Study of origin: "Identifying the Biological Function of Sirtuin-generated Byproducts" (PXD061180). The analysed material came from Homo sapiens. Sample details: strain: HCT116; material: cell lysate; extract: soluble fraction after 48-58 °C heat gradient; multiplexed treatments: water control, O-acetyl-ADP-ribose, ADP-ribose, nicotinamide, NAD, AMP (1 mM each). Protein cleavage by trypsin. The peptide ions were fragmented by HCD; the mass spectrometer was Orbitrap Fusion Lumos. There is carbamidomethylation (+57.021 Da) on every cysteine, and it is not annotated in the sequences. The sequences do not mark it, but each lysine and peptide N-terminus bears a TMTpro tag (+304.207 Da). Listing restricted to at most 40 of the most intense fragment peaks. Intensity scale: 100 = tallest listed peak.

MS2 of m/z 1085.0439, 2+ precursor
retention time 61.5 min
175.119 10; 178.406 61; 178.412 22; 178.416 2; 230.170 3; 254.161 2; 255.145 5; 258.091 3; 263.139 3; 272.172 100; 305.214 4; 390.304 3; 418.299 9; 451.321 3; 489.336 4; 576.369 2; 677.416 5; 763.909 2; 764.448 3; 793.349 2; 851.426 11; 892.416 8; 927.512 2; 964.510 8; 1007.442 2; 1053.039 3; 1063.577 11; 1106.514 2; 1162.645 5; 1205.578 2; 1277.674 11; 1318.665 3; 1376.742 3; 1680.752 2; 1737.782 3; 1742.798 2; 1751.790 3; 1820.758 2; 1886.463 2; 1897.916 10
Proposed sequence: LASCDIVVDVGGEYDPR, 0.99
Chemical formula: C87[13C]7H150N22[15N]2O32S
Monoisotopic mass: 2168.0744 Da
Precursor error: -0.5 ppm
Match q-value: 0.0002
Protein's organism: Homo sapiens
Peaks accounted for: y1 at 175.119 | y2-H2O at 254.161 | y2-NH3 at 255.145 | y2 at 272.172 | intact tag at 305.214 | a1 at 390.304 | b1 at 418.299 | b2 at 489.336 | b3 at 576.369 | y7 at 793.349 | b5 at 851.426 | y8 at 892.416 | b6 at 964.510 | y9 at 1007.442 | b7 at 1063.577 | y10 at 1106.514 | b8 at 1162.645 | y11 at 1205.578 | b9 at 1277.674 | y12 at 1318.665 | b10 at 1376.742 | y15 at 1680.752 | y16 at 1751.790 | b15 at 1897.916